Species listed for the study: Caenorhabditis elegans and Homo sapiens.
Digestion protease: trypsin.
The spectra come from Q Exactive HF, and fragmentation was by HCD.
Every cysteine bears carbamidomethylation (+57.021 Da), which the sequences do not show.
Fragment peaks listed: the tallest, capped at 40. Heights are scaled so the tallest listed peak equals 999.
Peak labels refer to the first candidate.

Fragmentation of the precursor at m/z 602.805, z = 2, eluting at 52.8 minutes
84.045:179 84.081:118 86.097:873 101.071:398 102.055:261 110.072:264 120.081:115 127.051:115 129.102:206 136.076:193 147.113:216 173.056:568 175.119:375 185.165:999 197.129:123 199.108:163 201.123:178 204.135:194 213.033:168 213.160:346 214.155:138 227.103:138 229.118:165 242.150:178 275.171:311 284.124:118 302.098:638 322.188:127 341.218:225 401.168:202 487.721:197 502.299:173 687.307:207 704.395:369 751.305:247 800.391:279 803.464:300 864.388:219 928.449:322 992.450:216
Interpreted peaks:
* 175.119 = y1
* 751.305 = y6
* 864.388 = y7
* 992.450 = y8
* 213.160 = b2
* 341.218 = b3
* 687.307 = y6-CH4SO
* 800.391 = y7-CH4SO
* 928.449 = y8-CH4SO
* 487.721 = y8-H2O^2
* 185.165 = a2
* 84.045 = Imm-E-H2O
* 86.097 = Imm-L/I
* 101.071 = Imm-Q
* 102.055 = Imm-E
Call: VIQLNAM(+15.99)EDR (confidence 0.90)
Modifications: oxidation on M7
Share of listed intensity explained: 49%
Bonds covered: 4 of 9
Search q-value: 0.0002
Protein: Dynamin-like GTPase OPA1, mitochondrial (eat-3, Q18965)
Position in protein: 725-734
Taxon: Caenorhabditis elegans
Observed mass: 1203.595 Da
Stretches of unproven order: V1-I2, N5-D9